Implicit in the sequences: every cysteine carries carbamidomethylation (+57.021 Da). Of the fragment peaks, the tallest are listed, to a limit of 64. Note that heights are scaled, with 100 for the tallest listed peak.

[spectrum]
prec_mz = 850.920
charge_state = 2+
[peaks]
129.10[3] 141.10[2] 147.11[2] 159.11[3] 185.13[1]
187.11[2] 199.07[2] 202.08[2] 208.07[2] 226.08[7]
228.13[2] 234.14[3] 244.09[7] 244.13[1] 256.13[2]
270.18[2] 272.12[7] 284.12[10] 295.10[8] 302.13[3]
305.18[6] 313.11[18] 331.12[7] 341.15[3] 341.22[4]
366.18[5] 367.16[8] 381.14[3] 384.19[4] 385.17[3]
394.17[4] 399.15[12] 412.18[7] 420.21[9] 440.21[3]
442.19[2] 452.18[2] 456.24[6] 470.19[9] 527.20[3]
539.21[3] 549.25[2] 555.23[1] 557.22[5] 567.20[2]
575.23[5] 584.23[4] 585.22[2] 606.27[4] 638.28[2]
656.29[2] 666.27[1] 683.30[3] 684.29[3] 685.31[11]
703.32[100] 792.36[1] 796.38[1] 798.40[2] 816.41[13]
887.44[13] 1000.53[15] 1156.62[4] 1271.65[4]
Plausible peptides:
1) ENSVDGVIAIPGEDASK: 0.99
Mods: none; Theoretical neutral mass: 1699.8265 Da; Intensity explained: 79%; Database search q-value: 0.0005; Neutral mass: 1699.825 Da
Peak assignments:
703.32	y7
313.11	b3-18
1000.53	y10
816.41	y8
887.44	y9
399.15	PGED internal
685.31	y7-18
284.12	PGE internal
470.19	PGEDA internal
420.21	y4
226.08	b2-18
244.09	b2
412.18	b4-18
331.12	b3
272.12	VDG internal
305.18	y3
557.22	PGEDAS internal
584.23	b6-18
606.27	y6
1271.65	y13
1156.62	y12
341.22	GVIA internal
129.10	y1-18
683.30	b7-18
234.14	y2
302.13	SVD internal
684.29	b7-17
159.11	SV-28 internal
187.11	SV internal
549.25	y5
147.11	y1
585.22	b6-17
270.18	GVI internal
798.40	y8-18
202.08	NS internal
185.13	IA internal
796.38	b8-18

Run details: Species listed for the study: Spodoptera frugiperda and Trichoplusia ni. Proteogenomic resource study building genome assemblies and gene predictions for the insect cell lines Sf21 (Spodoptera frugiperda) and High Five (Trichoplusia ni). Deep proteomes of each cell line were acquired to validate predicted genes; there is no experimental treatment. The sample: strain: Sf21; material: cells; extract: tryptic peptides, high pH reversed-phase prefractionated; method: MaxQuant Andromeda peak list, HCD FTMS. The proteins had been digested by trypsin. Multiply charged fragments may be listed at their singly charged m/z, since the data were charge-deconvoluted.